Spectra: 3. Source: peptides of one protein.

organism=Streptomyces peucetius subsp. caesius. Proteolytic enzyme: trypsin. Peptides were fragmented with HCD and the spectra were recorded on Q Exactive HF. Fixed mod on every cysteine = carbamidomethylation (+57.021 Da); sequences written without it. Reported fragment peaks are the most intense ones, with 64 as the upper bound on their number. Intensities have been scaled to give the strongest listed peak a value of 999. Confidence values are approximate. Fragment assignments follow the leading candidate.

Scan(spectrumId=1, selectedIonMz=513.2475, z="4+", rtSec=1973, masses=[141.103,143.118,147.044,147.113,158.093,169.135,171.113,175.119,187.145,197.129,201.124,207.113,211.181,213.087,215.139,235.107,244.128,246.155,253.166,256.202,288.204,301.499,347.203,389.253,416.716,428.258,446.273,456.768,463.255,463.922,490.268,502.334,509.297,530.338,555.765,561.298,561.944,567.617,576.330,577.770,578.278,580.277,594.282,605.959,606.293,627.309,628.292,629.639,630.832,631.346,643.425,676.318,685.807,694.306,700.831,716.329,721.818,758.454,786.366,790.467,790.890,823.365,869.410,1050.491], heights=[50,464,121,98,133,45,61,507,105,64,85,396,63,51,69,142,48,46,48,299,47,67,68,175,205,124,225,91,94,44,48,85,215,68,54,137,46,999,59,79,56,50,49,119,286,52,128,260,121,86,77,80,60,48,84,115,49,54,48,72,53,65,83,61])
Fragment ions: 158.093 -> y1-17 | 175.119 -> y1 | 201.124 -> int(VT) | 207.113 -> a2 | 235.107 -> b2 | 246.155 -> y2 | 347.203 -> y3 | 416.716 -> y7^2 | 428.258 -> y4-18 | 446.273 -> y4 | 555.765 -> y9^2 | 561.298 -> y5 | 567.617 -> y14^3 | 605.959 -> y15^3 | 606.293 -> y10^2 | 629.639 -> y16^3 | 676.318 -> y6 | 716.329 -> y12^2
Leading candidate: YADLRGYTYDRDDVTAR
P(correct): 0.99
Other possibilities: none close

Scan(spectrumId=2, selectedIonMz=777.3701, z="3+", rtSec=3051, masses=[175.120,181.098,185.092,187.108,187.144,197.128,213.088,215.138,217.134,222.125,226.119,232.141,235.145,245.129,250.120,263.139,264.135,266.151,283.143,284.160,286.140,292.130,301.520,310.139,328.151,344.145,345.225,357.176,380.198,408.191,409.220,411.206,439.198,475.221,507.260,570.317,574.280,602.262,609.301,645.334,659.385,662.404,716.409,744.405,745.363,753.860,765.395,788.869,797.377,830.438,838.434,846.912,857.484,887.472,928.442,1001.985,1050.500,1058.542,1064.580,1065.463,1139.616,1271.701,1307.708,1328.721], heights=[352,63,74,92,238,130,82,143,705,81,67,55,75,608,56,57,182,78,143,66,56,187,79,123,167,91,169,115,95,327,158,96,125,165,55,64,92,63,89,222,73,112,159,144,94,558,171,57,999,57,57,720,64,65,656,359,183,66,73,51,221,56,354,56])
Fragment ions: 175.120 -> y1 | 185.092 -> int(SP) | 187.108 -> int(VS) | 213.088 -> b2-18 | 217.134 -> int(PF-28) | 226.119 -> int(PQ) | 235.145 -> int(YV-28) | 245.129 -> int(PF) | 263.139 -> int(YV) | 266.151 -> int(VSP-18) | 284.160 -> int(VSP) | 310.139 -> b3-18 | 328.151 -> b3 | 408.191 -> int(PFY) | 409.220 -> y3 | 475.221 -> b4 | 507.260 -> int(PFYV) | 609.301 -> y5 | 753.860 -> y13^2 | 765.395 -> y6 | 788.869 -> y14-17^2 | 797.377 -> y14^2 | 846.912 -> y15^2 | 928.442 -> y16^2 | 1001.985 -> y17^2 | 1050.500 -> y18^2
Leading candidate: (ac)-STPFYVSPQQAMADRAEYAR
P(correct): 0.99
Other possibilities: none close
Likely also present: LTLDDLSQHPAPGQLVANDIGR (3+, m/z 777.41): 215.138 -> b2 | 232.141 -> y2 | 345.225 -> y3 | 645.334 -> y6 | 744.405 -> y7 | 857.484 -> y8 | 1139.616 -> y11 | 1307.708 -> y13

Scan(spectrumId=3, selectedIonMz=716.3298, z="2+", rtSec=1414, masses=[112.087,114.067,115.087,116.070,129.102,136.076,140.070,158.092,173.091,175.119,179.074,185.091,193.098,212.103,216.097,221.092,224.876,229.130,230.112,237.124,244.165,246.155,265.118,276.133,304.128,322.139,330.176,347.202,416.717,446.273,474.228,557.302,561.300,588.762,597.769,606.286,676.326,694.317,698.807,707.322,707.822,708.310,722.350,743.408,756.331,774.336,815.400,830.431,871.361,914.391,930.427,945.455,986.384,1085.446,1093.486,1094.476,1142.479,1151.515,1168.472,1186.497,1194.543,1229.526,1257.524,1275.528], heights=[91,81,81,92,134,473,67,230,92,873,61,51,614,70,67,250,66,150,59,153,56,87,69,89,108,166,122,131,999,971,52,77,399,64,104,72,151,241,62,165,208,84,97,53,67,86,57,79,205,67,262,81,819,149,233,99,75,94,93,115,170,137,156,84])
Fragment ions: 112.087 -> R-17 immonium | 136.076 -> Y immonium | 158.092 -> y1-17 | 173.091 -> int(TA) | 175.119 -> y1 | 193.098 -> a2 | 221.092 -> b2 | 229.130 -> y2-17 | 237.124 -> int(YT-28) | 246.155 -> y2 | 265.118 -> int(YT) | 304.128 -> b3-18 | 322.139 -> b3 | 330.176 -> y3-17 | 347.202 -> y3 | 416.717 -> y7^2 | 446.273 -> y4 | 474.228 -> y8^2 | 561.300 -> y5 | 597.769 -> y10-17^2 | 606.286 -> y10^2 | 676.326 -> y6 | 707.322 -> p-18^2 | 707.822 -> p-17^2 | 756.331 -> b6 | 815.400 -> y7-17 | 871.361 -> b7 | 930.427 -> y8-17 | 986.384 -> b8 | 1085.446 -> b9 | 1093.486 -> y9-17 | 1186.497 -> b10 | 1194.543 -> y10-17
Leading candidate: GYTYDRDDVTAR
P(correct): 0.99
Other possibilities: none close

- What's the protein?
  Proteasome subunit alpha (prcA, A0ABY6I2K3).

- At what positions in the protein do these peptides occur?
  STPFYVSPQQAMADRAEYAR (2-21), YADLRGYTYDRDDVTAR (81-97), GYTYDRDDVTAR (86-97).

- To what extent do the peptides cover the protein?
  Coverage by residue: 37 of 277 (13%).